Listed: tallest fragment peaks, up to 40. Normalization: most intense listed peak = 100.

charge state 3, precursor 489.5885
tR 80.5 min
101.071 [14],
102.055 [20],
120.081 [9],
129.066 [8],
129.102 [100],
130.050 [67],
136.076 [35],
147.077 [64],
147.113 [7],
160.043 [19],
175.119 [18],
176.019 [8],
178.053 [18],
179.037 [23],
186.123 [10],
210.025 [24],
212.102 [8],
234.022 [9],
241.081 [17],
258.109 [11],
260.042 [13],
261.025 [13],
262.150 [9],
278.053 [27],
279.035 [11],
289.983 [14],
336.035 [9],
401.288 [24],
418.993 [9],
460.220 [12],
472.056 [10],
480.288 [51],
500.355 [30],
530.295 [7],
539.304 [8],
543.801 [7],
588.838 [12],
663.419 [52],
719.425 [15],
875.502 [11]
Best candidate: KDGKYGLIQTSEQ
Confidence: 60%
Observed mass: 1465.744 Da
Explained peaks:
imm(Q) 101.071
imm(E) 102.055
y1-18 129.066
y1-17 130.050
imm(Y) 136.076
y1 147.077
y2-18 258.109
b10-18^2 543.801
b8 875.502

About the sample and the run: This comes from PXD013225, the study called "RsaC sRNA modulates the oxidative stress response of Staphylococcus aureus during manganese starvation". The sample was obtained from Staphylococcus aureus. Experimental condition: material: cytoplasmic proteins; method: label-free nanoLC-MS/MS. Peptides were generated by digestion with trypsin.